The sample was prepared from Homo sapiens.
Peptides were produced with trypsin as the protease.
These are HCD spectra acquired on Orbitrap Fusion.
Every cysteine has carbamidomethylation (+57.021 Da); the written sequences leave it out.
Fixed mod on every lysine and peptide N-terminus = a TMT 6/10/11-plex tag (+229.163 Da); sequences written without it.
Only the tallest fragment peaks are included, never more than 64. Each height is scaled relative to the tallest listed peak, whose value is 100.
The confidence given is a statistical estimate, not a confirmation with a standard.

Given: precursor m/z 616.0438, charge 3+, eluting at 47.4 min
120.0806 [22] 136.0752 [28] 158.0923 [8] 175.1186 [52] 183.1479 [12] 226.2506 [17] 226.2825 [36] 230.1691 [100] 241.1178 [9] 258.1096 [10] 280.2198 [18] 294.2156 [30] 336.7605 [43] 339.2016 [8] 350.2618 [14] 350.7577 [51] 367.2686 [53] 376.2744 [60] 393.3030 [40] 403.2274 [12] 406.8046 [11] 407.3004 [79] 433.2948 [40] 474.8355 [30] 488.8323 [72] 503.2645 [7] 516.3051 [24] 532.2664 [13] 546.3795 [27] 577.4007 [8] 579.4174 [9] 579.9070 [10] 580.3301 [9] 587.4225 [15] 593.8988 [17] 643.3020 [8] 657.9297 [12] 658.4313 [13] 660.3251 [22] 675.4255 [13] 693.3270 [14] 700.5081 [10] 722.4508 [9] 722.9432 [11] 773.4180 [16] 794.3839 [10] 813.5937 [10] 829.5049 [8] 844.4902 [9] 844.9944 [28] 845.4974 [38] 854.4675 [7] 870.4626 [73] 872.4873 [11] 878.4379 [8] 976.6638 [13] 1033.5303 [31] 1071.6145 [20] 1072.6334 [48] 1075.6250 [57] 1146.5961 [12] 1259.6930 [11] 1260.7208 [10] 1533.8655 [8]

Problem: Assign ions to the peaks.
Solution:
- 136.0752: Imm-Y
- 158.0923: y1-NH3
- 175.1186: y1
- 230.1691: whole tag
- 294.2156: b1++
- 339.2016: int PLQ
- 350.7577: b2++
- 403.2274: y3
- 407.3004: b3++
- 488.8323: b4++
- 532.2664: y4
- 587.4225: b1
- 593.8988: b6++
- 643.3020: y5-NH3
- 657.9297: b7++
- 658.4313: b7++ M+1
- 660.3251: y5
- 700.5081: b2
- 722.4508: b8++
- 773.4180: y6
- 813.5937: b3
- 870.4626: y7
- 976.6638: b4
- 1033.5303: y8
- 1146.5961: y9
- 1259.6930: y10

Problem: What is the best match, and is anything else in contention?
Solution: KLLYPLQEVER (high)

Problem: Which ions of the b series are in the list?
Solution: b1, b2, b3, b4, b6, b7 and b8.

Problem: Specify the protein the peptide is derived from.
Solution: GTP-binding protein 8 (GTPBP8, Q8N3Z3), residues 46 to 56.

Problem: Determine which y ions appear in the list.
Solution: y1, y3, y4, y5, y6, y7, y8, y9 and y10.